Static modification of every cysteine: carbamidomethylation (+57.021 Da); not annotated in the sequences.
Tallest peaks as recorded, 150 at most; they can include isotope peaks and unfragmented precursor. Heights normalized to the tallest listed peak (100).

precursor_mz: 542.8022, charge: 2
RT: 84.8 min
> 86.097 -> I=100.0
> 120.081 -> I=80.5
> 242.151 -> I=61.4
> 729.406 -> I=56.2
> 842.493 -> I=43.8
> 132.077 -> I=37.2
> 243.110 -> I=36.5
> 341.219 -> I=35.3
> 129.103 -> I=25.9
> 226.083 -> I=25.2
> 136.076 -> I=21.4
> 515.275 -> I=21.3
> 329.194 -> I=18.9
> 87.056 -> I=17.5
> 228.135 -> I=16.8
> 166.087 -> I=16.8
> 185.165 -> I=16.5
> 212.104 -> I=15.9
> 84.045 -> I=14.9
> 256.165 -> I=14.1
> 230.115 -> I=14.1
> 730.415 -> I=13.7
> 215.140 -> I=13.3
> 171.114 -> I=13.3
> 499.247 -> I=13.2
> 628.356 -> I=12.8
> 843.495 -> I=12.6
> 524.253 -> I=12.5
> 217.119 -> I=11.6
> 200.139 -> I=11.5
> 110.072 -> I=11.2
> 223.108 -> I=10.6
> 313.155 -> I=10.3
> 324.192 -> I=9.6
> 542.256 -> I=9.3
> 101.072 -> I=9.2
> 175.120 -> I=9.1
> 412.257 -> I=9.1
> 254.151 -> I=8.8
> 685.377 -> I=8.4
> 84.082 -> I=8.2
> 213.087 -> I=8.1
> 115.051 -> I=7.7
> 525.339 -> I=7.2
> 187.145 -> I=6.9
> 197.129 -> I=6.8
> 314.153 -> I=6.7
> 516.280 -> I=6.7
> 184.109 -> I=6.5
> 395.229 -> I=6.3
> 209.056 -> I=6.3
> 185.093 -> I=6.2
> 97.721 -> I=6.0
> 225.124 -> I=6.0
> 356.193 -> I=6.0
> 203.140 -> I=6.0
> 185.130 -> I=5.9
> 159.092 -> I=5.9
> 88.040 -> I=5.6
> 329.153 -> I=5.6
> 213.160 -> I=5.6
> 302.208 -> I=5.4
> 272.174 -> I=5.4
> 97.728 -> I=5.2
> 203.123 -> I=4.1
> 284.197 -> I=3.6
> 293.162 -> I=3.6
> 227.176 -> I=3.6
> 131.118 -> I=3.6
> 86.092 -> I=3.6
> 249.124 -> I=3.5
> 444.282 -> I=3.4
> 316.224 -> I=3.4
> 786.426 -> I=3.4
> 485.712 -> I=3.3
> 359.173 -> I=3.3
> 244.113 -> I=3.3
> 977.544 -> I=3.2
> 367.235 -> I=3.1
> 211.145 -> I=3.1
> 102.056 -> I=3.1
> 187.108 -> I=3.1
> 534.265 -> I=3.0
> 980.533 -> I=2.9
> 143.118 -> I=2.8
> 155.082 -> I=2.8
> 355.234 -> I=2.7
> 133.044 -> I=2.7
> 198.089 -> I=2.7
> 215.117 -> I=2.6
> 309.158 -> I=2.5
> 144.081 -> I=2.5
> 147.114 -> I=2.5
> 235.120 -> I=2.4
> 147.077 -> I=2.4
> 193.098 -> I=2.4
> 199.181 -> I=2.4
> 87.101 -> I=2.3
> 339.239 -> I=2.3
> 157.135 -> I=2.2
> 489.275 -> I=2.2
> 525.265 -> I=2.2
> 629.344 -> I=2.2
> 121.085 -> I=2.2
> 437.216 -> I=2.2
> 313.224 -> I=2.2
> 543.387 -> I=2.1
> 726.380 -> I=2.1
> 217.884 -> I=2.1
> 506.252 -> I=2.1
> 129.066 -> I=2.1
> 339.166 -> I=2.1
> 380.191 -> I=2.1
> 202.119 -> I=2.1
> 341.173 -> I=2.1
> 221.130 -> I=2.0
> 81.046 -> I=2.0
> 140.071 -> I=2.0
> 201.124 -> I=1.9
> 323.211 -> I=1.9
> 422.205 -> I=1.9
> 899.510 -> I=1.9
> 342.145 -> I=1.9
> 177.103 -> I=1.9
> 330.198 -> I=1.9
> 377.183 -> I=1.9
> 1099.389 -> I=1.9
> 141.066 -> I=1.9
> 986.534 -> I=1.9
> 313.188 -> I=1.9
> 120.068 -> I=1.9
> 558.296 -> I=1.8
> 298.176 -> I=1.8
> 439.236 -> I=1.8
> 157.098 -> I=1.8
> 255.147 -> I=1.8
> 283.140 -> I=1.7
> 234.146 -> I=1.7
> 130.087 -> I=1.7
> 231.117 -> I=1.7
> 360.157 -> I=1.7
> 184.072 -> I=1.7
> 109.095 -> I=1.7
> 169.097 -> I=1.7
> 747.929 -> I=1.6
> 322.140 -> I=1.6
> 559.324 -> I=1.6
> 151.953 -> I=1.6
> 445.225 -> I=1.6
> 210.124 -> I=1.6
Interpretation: NQITLWGPR
Assignment confidence: 0.99
PTMs: none
Formula: C49H77N15O13
Monoisotopic mass: 1083.5825 Da
Error: +6.7 ppm
Explained intensity: 34%
Bond coverage: 7 of 8
Source protein: Alpha-N-acetylglucosaminidase (NEMVEDRAFT_v1g89359, A7RQ06)
Residues: 581-589
Species: Nematostella vectensis
Observed mass: 1083.590 Da
Residues the ladder does not order: N1-Q2
Assignments:
175.12  y1
272.17  y2
329.19  y3
515.28  y4
628.36  y5
729.41  y6
842.49  y7
243.11  b2
356.19  b3
255.15  y2-NH3
226.08  b2-NH3
339.17  b3-NH3
439.24  b4-H2O
87.06  a1
215.12  a2
84.05  imm Q-NH3
86.10  imm L/I
101.07  imm Q
159.09  imm W
87.10  imm L/I iso1
244.11  b2 iso1
330.20  y3 iso1
516.28  y4 iso1
730.42  y6 iso1
843.50  y7 iso1

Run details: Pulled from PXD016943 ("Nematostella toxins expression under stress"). Origin (species): Nematostella vectensis. Sample conditions: material: whole polyps (3 females pooled); strain: North Carolina population; treatment: control (20 °C, normal conditions). Digestion protease: trypsin. Peptides were fragmented with HCD and the spectra were recorded on Q Exactive.